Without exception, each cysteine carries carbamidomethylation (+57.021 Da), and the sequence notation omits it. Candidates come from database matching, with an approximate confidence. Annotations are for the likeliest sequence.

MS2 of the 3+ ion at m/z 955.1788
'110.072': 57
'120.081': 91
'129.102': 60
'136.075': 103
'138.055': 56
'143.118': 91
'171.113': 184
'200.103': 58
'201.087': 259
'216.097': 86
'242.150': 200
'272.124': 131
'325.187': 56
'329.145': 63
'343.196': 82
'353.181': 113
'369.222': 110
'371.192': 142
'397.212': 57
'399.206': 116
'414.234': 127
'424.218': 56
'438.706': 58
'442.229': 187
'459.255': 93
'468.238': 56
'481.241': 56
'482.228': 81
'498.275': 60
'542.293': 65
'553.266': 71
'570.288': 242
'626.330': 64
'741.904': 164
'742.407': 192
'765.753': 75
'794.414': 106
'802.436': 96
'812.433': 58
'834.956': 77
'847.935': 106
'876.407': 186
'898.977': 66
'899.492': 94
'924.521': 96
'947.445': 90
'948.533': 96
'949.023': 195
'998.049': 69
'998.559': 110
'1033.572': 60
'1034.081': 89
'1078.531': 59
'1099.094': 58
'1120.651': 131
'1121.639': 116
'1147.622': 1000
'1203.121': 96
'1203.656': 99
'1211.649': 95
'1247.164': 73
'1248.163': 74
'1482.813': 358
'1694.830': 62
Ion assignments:
414.234,y7^2+
924.521,y8 +P
1120.651,y10 +PV
1482.813,y14
741.904,y14^2+
834.956,y16^2+ +SV
898.977,y17^2+ +Q
948.533,y18^2+ +V
998.049,y19^2+ +V
1033.572,y20^2+ +A
1099.094,y21^2+ +M
1147.622,y22^2+ +P
1211.649,y23^2+ +Q
1247.164,y24^2+ +A
171.113,b2 +GL
242.150,b3 +A
371.192,b4 +E
442.229,b5 +A
570.288,b6 +Q
129.102,y1-18
1203.121,y23-17^2+
353.181,b4-18
424.218,b5-18
553.266,b6-17
143.118,a2
343.196,a4
542.293,a6
200.103,int(AQ)
201.087,int(AE)
216.097,int(QS)
272.124,int(AEA)
325.187,int(VPGA)
329.145,int(EAQ)
399.206,int(PMAV)
481.241,int(VYAF)
498.275,int(PMAVV)
626.330,int(PMAVVQ)
110.072,immonium H
120.081,immonium F
136.075,immonium Y
742.407,y14^2+ M+1
998.559,y19^2+ M+1
1034.081,y20^2+ M+1
Match: GLAEAQPMAVVQSVPGAHPVPVYAFSIK
Probability: 0.99
Monoisotopic mass: 2862.5102 Da; Matched intensity: 75%; Cleavages seen: 15 of 27; Protein match: Protein PML (PML, P29590); Location: 433-460; Organism: Homo sapiens; Measured neutral mass: 2862.515 Da; Residues whose order the peaks leave open: G1-L2, S13-V14, P15-H18, P19-V20, V22-K28

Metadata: Material from Homo sapiens was analysed. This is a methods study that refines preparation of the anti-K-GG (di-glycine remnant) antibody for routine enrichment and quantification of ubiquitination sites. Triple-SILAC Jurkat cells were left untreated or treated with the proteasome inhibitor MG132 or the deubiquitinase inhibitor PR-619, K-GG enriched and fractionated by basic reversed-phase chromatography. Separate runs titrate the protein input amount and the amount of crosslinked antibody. Recorded for this sample: extract: K-GG peptide immunoprecipitation; dose: 10 mg protein input. Fragmentation: HCD.